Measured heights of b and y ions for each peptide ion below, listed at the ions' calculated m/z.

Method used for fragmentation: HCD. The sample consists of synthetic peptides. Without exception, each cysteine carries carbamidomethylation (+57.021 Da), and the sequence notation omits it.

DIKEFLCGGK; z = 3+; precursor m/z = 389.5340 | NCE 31
147.113 20 y(1)
204.134 28 y(2)
211.097 8 y(4) 2+
229.118 5 b(2)
261.156 61 y(3)
267.639 1 y(5) 2+
357.213 6 b(3)
421.186 100 y(4)
469.742 7 y(8) 2+
486.256 27 b(4)
534.270 16 y(5)
633.324 29 b(5)
681.339 13 y(6)
746.408 2 b(6)
810.381 15 y(7)

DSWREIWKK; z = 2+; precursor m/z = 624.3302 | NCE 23
147.113 100 y(1)
275.208 24 y(2)
461.287 19 y(3)
566.817 77 y(8) 2+
787.373 23 b(6)
973.453 80 b(7)
1101.548 53 b(8)

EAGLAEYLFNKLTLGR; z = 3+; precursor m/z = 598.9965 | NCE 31
175.119 4 y(1)
201.087 11 b(2)
232.140 3 y(2)
258.108 6 b(3)
345.224 3 y(3)
401.251 3 y(7) 2+
446.272 12 y(4)
474.785 9 y(8) 2+
531.327 16 y(9) 2+
559.356 8 y(5)
612.859 28 y(10) 2+
677.380 38 y(11) 2+
687.451 5 y(6)
712.898 100 y(12) 2+
769.440 3 y(13) 2+
797.951 29 y(14) 2+
801.494 9 y(7)
833.470 5 y(15) 2+
948.562 15 y(8)
1061.647 4 y(9)

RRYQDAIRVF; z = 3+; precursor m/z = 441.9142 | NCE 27
157.108 4 b(2) 2+
166.086 20 y(1)
238.640 4 b(3) 2+
265.155 5 y(2)
302.669 3 b(4) 2+
360.183 100 b(5) 2+
395.701 12 b(6) 2+
421.256 19 y(3)
452.243 11 b(7) 2+
476.273 12 b(3)
506.267 3 y(8) 2+
530.294 3 b(8) 2+
534.340 27 y(4)
584.317 3 y(9) 2+
605.377 68 y(5)
720.404 20 y(6)
848.462 2 y(7)

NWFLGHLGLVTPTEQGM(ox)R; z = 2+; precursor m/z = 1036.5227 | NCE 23
301.130 6 b(2)
448.198 34 b(3)
507.234 20 y(4)
561.282 6 b(4)
727.875 21 y(13) 2+
755.362 52 b(6)
756.385 30 y(14) 2+
812.927 20 y(15) 2+
834.377 62 y(7)
868.446 100 b(7)
886.462 43 y(16) 2+
925.468 16 b(8)
935.425 92 y(8)
979.501 7 y(17) 2+
1034.494 42 y(9)
1137.620 67 b(10)
1204.599 89 y(11)
1238.668 31 b(11)
1317.683 32 y(12)
1454.742 7 y(13)
1511.763 8 y(14)

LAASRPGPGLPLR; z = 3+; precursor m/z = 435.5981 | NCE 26
175.119 2 y(1)
185.128 10 b(2)
193.132 1 y(3) 2+
249.674 1 y(4) 2+
250.153 1 b(5) 2+
256.166 1 b(3)
288.203 1 y(2)
326.711 1 y(6) 2+
355.221 1 y(7) 2+
385.256 3 y(3)
403.748 1 y(8) 2+
460.769 1 b(10) 2+
481.798 1 y(9) 2+
498.340 1 y(4)
499.299 1 b(5)
509.296 1 b(11) 2+
525.314 10 y(10) 2+
555.361 1 y(5)
560.833 100 y(11) 2+
596.352 81 b(6)
652.414 1 y(6)
653.373 1 b(7)
709.436 1 y(7)
806.488 3 y(8)
920.531 1 b(10)
1017.584 1 b(11)

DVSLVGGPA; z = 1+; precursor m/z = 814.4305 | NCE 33
187.108 100 y(2)
215.103 38 b(2)
244.129 30 y(3)
301.151 24 y(4)
302.135 75 b(3)
400.219 26 y(5)
415.219 44 b(4)
513.303 3 y(6)
514.287 7 b(5)
571.309 3 b(6)
600.335 5 y(7)
628.330 4 b(7)
725.383 1 b(8)

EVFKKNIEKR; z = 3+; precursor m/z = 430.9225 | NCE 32
175.119 56 y(1)
229.118 9 b(2)
273.174 7 y(4) 2+
303.214 81 y(2)
330.195 6 y(5) 2+
394.243 42 y(6) 2+
432.257 81 y(3)
458.290 77 y(7) 2+
531.825 100 y(8) 2+
545.341 43 y(4)
581.359 8 y(9) 2+
632.377 2 b(5)
659.383 83 y(5)
787.478 88 y(6)
915.573 6 y(7)

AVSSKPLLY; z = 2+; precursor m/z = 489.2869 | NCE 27
171.113 34 b(2)
182.081 28 y(1)
258.145 2 b(3)
295.165 5 y(2)
342.208 1 b(7) 2+
404.234 1 y(7) 2+
505.302 20 y(4)
633.397 4 y(5)
683.409 9 b(7)
720.429 7 y(6)
796.493 17 b(8)
807.461 100 y(7)